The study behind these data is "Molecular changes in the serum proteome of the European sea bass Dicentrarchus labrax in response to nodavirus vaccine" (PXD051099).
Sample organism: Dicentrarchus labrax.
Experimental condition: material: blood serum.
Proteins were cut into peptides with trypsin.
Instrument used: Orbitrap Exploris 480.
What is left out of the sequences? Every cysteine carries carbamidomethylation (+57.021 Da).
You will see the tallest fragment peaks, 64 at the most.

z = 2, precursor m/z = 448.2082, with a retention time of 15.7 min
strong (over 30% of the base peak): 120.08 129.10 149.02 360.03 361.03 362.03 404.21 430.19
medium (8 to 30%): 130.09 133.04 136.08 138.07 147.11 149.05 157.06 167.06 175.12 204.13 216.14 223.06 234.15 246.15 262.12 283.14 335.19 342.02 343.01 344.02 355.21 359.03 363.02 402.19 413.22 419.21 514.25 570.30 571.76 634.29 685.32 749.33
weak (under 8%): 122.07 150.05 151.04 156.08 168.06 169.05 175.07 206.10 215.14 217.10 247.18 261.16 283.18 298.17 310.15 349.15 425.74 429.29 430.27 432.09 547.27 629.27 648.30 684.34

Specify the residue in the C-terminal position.
Arginine, symbol R.

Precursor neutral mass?
Result 894.402 Da; calc: (m/z − 1.00728) × 2.

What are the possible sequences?
1. FNSQPM[Oxidation]R: almost certain

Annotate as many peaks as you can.
120.08 (imm(F)); 175.12 (y1); 262.12 (b2); 349.15 (b3); 355.21 (y3-CH4SO); 419.21 (y3); 547.27 (y4); 570.30 (y5-CH4SO); 634.29 (y5); 684.34 (y6-CH4SO)

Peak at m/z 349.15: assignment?
m/z 349.15 is labelled b3, which refers to the first 3 residues (FNS), charge 1+.

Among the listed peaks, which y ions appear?
y1, y3, y4 and y5.

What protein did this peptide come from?
Vitellogenin domain-containing protein (apobb.1, A0A8C4GX89), residues 1779 to 1785.